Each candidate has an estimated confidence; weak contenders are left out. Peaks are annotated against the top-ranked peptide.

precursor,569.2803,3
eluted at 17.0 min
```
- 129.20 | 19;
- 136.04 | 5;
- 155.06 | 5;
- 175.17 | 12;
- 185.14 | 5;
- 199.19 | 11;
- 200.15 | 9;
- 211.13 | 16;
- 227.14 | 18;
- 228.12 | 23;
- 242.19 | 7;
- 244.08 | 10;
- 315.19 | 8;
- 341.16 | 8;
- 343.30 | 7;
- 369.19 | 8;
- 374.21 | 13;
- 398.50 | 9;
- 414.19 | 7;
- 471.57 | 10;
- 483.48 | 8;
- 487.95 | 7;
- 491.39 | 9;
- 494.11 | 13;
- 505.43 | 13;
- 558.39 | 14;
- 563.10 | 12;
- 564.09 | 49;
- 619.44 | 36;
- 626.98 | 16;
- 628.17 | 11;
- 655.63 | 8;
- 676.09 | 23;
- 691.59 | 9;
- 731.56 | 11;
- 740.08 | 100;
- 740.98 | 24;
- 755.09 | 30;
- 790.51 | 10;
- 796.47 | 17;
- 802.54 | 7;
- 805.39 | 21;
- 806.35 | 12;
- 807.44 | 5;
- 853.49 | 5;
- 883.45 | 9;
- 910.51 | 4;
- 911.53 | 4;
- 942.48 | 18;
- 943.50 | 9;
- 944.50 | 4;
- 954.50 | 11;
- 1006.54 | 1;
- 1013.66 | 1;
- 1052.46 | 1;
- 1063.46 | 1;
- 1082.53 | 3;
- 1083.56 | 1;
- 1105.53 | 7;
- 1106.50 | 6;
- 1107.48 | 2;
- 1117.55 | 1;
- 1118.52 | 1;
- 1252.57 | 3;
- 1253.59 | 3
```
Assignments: 175.17: y1; 491.39: y5; 619.44: y6; 805.39: y8; 942.48: y9; 471.57: y9++; 315.19: y9+++; 1105.53: y10; 369.19: y10+++; 1252.57: y11; 626.98: y11++; 691.59: y12++; 740.08: y13++; 228.12: b2; 211.13: b2-NH3; 883.45: b7-H2O; 136.04: imm Y; 806.35: y8 M+1; 943.50: y9 M+1; 1106.50: y10 M+1
Rank 1: VQPEFYHSVQGASTR
Probability correct: 99%
Precursor error: -1.7 ppm
Share of listed intensity explained: 43%
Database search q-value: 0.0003
Observed mass: 1704.819 Da
Order not fixed by the main ion series: V1-Q2, S8-V9, G11-T14

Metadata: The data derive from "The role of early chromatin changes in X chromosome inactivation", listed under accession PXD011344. The material is from Mus musculus. Sample conditions: strain: TX1072 female embryonic stem cell line or derived clone; material: embryonic stem cell nuclear extract; extract: anti-FLAG immunoprecipitation, on-bead digest. Digested with trypsin. The instrument in this experiment was Orbitrap Fusion; ions were fragmented by HCD. The fragment scans are low resolution (about ±0.5 m/z).